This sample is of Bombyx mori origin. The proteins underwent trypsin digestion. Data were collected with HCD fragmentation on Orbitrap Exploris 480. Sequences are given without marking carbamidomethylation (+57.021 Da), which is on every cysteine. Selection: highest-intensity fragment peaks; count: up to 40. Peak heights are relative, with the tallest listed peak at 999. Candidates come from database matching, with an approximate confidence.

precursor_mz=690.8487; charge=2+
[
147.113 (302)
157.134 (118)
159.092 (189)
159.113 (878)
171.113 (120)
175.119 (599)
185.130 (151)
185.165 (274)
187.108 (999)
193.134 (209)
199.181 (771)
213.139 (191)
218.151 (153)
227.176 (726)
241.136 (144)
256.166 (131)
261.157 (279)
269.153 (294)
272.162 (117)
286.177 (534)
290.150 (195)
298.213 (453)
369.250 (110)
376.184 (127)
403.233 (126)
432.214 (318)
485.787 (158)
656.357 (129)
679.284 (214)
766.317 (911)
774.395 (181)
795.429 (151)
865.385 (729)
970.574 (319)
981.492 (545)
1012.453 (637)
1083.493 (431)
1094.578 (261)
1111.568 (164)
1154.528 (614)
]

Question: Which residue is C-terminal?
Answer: R, that is, arginine.

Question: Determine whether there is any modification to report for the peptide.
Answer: No modification to report.

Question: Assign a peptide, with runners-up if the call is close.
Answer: LLAAFVSSCAADR
ID confidence: confident

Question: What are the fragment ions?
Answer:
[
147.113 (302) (unknown)
157.134 (118) (int. LA-28)
159.092 (189) (unknown)
159.113 (878) (int. VS-28)
171.113 (120) (unknown)
175.119 (599) (y1)
185.130 (151) (int. LA)
185.165 (274) (unknown)
187.108 (999) (int. VS)
193.134 (209) (unknown)
199.181 (771) (a2)
213.139 (191) (unknown)
218.151 (153) (unknown)
227.176 (726) (b2)
241.136 (144) (unknown)
256.166 (131) (int. LAA)
261.157 (279) (unknown)
269.153 (294) (unknown)
272.162 (117) (unknown)
286.177 (534) (unknown)
290.150 (195) (int. AAF)
298.213 (453) (b3)
369.250 (110) (b4)
376.184 (127) (unknown)
403.233 (126) (int. LAAF)
432.214 (318) (unknown)
485.787 (158) (unknown)
656.357 (129) (unknown)
679.284 (214) (y6)
766.317 (911) (y7)
774.395 (181) (unknown)
795.429 (151) (unknown)
865.385 (729) (y8)
970.574 (319) (unknown)
981.492 (545) (unknown)
1012.453 (637) (y9)
1083.493 (431) (y10)
1094.578 (261) (unknown)
1111.568 (164) (unknown)
1154.528 (614) (y11)
]

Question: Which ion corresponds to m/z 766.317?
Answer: Ion: y7. m/z: 766.317. Corresponds to the last 7 residues (SSCAADR), charge 1+.

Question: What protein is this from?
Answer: phosphatidylinositol-3,5-bisphosphate 3-phosphatase (A0A8R2R575), residues 317 to 329 (not unique: other genes encoding it, 5).